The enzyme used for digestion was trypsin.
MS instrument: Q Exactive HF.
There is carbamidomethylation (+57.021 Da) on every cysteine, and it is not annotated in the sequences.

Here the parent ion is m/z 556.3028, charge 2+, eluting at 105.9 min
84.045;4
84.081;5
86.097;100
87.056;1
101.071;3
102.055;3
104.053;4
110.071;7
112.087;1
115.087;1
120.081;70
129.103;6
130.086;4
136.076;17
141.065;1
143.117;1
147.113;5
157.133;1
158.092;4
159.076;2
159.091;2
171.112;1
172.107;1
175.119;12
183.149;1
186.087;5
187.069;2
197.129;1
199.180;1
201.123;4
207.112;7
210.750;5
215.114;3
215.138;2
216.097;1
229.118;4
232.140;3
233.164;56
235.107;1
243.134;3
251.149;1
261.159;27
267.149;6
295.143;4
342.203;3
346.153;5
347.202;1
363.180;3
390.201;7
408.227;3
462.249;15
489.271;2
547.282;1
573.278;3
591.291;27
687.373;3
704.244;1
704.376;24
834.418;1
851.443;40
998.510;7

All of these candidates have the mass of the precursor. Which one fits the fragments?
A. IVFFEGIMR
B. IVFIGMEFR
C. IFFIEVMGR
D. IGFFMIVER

Candidate C: IFFIEVMGR.

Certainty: very strong
What each peak is: {"y1": 175.119, "y2": 232.140, "y3": 363.180, "y4": 462.249, "y5": 591.291, "y6": 704.376, "y7": 851.443, "y8": 998.510, "b2": 261.159, "b3": 408.227, "y1-NH3": 158.092, "y2-NH3": 215.114, "y3-NH3": 346.153, "y5-H2O": 573.278, "y7-NH3": 834.418, "a2": 233.164, "int(EV-CO)": 201.123, "int(IE-CO)": 215.138, "int(EV)": 229.118, "int(IE)": 243.134, "int(FF-CO)": 267.149, "int(FF)": 295.143, "int(IEV)": 342.203, "int(FIE)": 390.201, "int(FIEV)": 489.271, "immonium E-H2O": 84.045, "immonium L/I": 86.097, "immonium E": 102.055, "immonium M": 104.053, "immonium R-NH3": 112.087, "immonium F": 120.081}